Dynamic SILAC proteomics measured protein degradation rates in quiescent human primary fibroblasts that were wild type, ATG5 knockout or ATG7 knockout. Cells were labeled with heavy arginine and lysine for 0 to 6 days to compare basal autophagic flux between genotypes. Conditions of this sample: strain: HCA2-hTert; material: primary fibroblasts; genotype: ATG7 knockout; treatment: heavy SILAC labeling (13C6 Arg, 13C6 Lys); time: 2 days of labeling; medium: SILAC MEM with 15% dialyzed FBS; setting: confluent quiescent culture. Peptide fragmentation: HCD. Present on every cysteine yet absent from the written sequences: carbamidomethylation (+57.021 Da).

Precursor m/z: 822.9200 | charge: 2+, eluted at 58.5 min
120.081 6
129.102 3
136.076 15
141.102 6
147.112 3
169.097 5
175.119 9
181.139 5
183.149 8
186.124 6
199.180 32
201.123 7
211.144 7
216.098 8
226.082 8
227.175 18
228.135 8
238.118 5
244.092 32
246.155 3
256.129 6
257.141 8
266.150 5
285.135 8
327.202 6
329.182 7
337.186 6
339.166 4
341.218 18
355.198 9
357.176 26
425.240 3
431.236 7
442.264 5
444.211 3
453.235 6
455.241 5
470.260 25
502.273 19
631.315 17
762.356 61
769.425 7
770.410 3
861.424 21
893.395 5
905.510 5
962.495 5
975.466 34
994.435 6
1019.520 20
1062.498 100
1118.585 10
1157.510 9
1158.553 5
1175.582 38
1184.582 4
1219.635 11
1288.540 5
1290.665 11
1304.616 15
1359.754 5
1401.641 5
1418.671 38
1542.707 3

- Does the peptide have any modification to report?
  Modifications to report: none.

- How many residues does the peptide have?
  A total of 15 residues.

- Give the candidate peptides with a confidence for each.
  IINELSNVMEANAAR
Certainty: 0.99

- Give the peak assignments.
  175.12 y1, 246.16 y2, 431.24 y4, 502.27 y5, 631.32 y6, 762.36 y7, 861.42 y8, 975.47 y9, 1062.50 y10, 1175.58 y11, 1304.62 y12, 1418.67 y13, 227.18 b2, 341.22 b3, 470.26 b4, 1158.55 y11-NH3, 1401.64 y13-NH3, 453.24 b4-NH3, 199.18 a2, 442.26 a4, 201.12 internal LS, 216.10 internal NE-CO, 226.08 internal NE-H2O, 228.14 internal IN, 244.09 internal NE, 339.17 internal INE-H2O, 357.18 internal INE, 444.21 internal NELS